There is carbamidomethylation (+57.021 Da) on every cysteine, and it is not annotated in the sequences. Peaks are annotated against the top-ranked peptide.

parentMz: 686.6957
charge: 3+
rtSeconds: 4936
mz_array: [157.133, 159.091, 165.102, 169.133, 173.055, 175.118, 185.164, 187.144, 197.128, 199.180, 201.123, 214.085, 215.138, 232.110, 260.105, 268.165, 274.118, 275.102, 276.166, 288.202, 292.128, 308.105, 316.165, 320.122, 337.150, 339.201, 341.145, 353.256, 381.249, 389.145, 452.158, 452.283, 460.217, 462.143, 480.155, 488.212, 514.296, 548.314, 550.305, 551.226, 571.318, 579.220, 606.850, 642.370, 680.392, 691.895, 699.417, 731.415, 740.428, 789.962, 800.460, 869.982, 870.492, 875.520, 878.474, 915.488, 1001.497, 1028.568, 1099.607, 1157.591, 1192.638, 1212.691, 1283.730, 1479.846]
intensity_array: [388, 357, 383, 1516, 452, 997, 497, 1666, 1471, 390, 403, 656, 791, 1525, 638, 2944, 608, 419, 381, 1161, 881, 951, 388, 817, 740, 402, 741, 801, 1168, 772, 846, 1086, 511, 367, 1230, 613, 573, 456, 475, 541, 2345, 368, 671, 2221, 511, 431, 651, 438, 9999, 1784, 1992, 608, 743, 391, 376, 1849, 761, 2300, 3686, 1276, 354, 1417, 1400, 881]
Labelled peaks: 169.133 -> int. VP-CO; 173.055 -> b2; 175.118 -> y1; 197.128 -> int. VP; 232.110 -> int. CV-CO; 260.105 -> int. CV; 268.165 -> int. PVA; 288.202 -> y2; 292.128 -> a3; 308.105 -> int. FC; 320.122 -> b3; 381.249 -> int. PVAI; 452.158 -> a4; 452.283 -> int. PVAIA; 462.143 -> b4-H2O; 480.155 -> b4; 514.296 -> y4; 550.305 -> y10++; 551.226 -> a5; 571.318 -> y5; 579.220 -> b5; 606.850 -> y11++; 642.370 -> y12++; 691.895 -> y13++; 699.417 -> y6; 740.428 -> y14++; 789.962 -> y15++; 800.460 -> y7; 869.982 -> y16++; 870.492 -> y16++ iso1; 915.488 -> y8; 1028.568 -> y9; 1099.607 -> y10; 1212.691 -> y11; 1283.730 -> y12; 1479.846 -> y14
Likeliest peptide: N[Deamidated]GFCVPVAIALDTKGPEIR
Chance of being right: 0.98
PTMs: deamidation on N1 | Elemental formula: C91H148N24O28S | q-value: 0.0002 | Order not shown by the fragments: N1-G2, P16-E17

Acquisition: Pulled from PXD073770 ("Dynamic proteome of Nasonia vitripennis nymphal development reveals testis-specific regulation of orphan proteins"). The sample analysed here came from Nasonia vitripennis. The proteins were cleaved with trypsin. The instrument in this experiment was Q Exactive HF.